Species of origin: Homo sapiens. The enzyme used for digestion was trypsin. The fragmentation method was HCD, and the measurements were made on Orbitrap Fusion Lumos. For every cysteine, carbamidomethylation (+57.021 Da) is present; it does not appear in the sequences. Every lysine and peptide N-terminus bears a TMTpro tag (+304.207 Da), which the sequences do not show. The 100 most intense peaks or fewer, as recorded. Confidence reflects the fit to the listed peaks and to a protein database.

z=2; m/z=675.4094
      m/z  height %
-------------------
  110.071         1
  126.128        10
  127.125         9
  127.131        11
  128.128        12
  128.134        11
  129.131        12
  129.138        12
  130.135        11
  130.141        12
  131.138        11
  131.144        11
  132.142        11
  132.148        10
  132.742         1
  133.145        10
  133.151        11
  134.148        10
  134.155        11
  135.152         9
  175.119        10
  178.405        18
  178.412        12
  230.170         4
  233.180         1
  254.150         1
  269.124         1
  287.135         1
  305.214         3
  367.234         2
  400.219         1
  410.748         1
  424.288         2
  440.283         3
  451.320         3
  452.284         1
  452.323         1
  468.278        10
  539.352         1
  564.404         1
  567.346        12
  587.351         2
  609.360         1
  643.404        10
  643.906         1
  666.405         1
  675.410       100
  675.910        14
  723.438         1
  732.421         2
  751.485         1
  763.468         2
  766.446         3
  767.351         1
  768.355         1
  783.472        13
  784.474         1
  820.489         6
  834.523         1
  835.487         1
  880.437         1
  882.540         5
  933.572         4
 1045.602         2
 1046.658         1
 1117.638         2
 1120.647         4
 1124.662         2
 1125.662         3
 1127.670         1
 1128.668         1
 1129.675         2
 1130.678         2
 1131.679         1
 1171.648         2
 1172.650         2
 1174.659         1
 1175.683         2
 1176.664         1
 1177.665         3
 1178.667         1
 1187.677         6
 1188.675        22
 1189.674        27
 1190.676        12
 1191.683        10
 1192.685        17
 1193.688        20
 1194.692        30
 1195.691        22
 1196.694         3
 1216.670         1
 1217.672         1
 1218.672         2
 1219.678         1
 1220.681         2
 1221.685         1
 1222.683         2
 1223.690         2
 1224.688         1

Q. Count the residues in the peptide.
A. 9 residues long.

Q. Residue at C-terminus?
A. Arginine [R].

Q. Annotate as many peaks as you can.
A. 175.119 -> y1 | 587.351 -> y5 | 783.472 -> y7 | 882.540 -> y8 | 468.278 -> b1 | 567.346 -> b2 | 763.468 -> b4 | 820.489 -> b5 | 933.572 -> b6 | 1046.658 -> b7 | 287.135 -> y2-17 | 400.219 -> y3-17 | 766.446 -> y7-17 | 440.283 -> a1 | 539.352 -> a2 | 666.405 -> parent-18(2+) | 675.410 -> parent(2+) | 254.150 -> internal PVG | 367.234 -> internal PVGL | 609.360 -> internal PVGLLE | 305.214 -> whole tag | 126.128 -> reporter ion | 127.125 -> reporter ion | 127.131 -> reporter ion | 128.128 -> reporter ion | 128.134 -> reporter ion | 129.131 -> reporter ion | 129.138 -> reporter ion | 130.135 -> reporter ion | 130.141 -> reporter ion | 131.138 -> reporter ion | 131.144 -> reporter ion | 132.142 -> reporter ion | 132.148 -> reporter ion | 133.145 -> reporter ion | 133.151 -> reporter ion | 134.148 -> reporter ion | 134.155 -> reporter ion | 135.152 -> reporter ion | 675.910 -> parent(2+) 13C | 784.474 -> y7 13C

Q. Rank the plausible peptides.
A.
* YVPVGLLER (very high, 99%)

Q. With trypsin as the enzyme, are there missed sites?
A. No missed cleavages.

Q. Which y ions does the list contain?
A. y1, y5, y7 and y8.